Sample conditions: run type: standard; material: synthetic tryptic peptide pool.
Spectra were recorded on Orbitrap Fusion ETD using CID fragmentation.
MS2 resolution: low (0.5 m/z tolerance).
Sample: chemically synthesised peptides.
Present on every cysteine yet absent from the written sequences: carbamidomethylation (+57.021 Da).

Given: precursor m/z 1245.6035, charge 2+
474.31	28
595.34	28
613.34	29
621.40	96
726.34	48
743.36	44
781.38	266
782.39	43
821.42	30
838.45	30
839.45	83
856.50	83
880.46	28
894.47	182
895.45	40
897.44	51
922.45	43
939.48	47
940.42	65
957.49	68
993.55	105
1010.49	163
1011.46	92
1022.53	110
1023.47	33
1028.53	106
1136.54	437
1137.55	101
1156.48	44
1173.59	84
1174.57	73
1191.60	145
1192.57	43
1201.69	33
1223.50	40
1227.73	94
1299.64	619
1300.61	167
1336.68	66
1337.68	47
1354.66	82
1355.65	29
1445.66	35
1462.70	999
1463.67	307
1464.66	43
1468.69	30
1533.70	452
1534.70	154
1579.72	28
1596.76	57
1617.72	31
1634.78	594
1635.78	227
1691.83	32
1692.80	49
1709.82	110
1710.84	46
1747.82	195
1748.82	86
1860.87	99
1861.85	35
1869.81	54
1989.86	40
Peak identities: y4 = 474.31; y5 = 621.40; y6 = 781.38; y7 = 894.47; y8 = 1022.53; y9 = 1136.54; y10 = 1299.64; y11 = 1462.70; y12 = 1533.70; y13 = 1634.78; y14 = 1747.82; y15 = 1860.87; y16 = 1989.86; b7 = 743.36; b8 = 856.50; b9 = 957.49; b10 = 1028.53; b11 = 1191.60; b12 = 1354.66; b13 = 1468.69; b14 = 1596.76; b15 = 1709.82; b16 = 1869.81; y11-NH3 = 1445.66; y13-NH3 = 1617.72; b6-NH3 = 613.34; b7-NH3 = 726.34; b8-H2O = 838.45; b8-NH3 = 839.45; b9-H2O = 939.48; b9-NH3 = 940.42; b10-H2O = 1010.49; b11-H2O = 1173.59; b12-H2O = 1336.68; b14-NH3 = 1579.72; b15-H2O = 1691.83; b15-NH3 = 1692.80; y6 M+1 = 782.39; y7 M+1 = 895.45; y8 M+1 = 1023.47; y9 M+1 = 1137.55; b11 M+1 = 1192.57; y10 M+1 = 1300.61; b12 M+1 = 1355.65; y11 M+1 = 1463.67; y12 M+1 = 1534.70; y13 M+1 = 1635.78; b15 M+1 = 1710.84; y14 M+1 = 1748.82; y15 M+1 = 1861.85
What it could be: {"NESGLELLTAYYNQLCFLDAR": "99%"}
Formula: C110H168N28O36S; Matched intensity: 90%; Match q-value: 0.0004